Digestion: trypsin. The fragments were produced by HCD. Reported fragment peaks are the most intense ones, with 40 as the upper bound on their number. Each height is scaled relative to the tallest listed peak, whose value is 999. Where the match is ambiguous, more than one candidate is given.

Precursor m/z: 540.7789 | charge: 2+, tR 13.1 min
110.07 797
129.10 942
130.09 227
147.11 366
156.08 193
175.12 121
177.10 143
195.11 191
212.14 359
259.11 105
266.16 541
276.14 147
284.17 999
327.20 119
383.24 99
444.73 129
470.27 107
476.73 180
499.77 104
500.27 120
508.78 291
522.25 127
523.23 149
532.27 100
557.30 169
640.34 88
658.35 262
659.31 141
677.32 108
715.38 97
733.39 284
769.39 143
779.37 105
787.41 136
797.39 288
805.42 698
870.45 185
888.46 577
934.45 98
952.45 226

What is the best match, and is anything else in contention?
KM(+15.99)FTSSVHK
How sure: 0.99

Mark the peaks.
284.17 is y2, 129.10 is y1-H2O, 110.07 is imm. H, 805.42 is y7, 888.46 is y8-CH4SO, 266.16 is y2-H2O, 147.11 is y1, 212.14 is b2-CH4SO, 508.78 is prec-CH4SO(2+), 797.39 is b7, 733.39 is b7-CH4SO, 658.35 is y6, 130.09 is y1-NH3, 952.45 is y8, 870.45 is b8-CH4SO, 476.73 is y8(2+), 557.30 is y5, 276.14 is b2, 769.39 is a7, 787.41 is y7-H2O, 444.73 is y8-CH4SO(2+), 470.27 is y4, 259.11 is b2-NH3, 779.37 is b7-H2O, 532.27 is prec-NH3(2+), 383.24 is y3, 934.45 is b8, 640.34 is y6-H2O

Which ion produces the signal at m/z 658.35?
mz=658.35; ion=y6; description=the last 6 residues (TSSVHK), charge 1+

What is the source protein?
Acrosomal protein KIAA1210 (KIAA1210, Q9ULL0), residues 1628 to 1636.

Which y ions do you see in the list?
y1, y2, y3, y4, y5, y6, y7 and y8.

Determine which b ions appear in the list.
b2, b7 and b8.